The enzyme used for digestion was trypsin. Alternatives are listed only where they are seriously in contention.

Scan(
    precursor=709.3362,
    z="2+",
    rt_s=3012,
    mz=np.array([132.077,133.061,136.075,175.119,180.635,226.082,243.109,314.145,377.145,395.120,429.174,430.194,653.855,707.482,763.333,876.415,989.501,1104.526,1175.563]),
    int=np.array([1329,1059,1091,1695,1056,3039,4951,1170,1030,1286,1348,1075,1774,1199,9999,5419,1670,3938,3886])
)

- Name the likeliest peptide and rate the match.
  #1 NQADLLGNSNSER [0.99]

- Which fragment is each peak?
  175.12 y1, 226.08 b2-NH3, 243.11 b2, 314.15 b3, 429.17 b4, 430.19 y8-NH3²⁺, 763.33 y7, 876.42 y8, 989.50 y9, 1104.53 y10, 1175.56 y11

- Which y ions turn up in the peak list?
  y1, y7, y8, y9, y10 and y11.

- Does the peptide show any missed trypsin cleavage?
  Missed cleavages: none.

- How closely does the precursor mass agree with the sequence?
  Against the calculated m/z of 709.3369, the error is -1.0 ppm.

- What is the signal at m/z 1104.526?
  That peak, m/z 1104.526, is y10: the last 10 residues (DLLGNSNSER), charge 1+.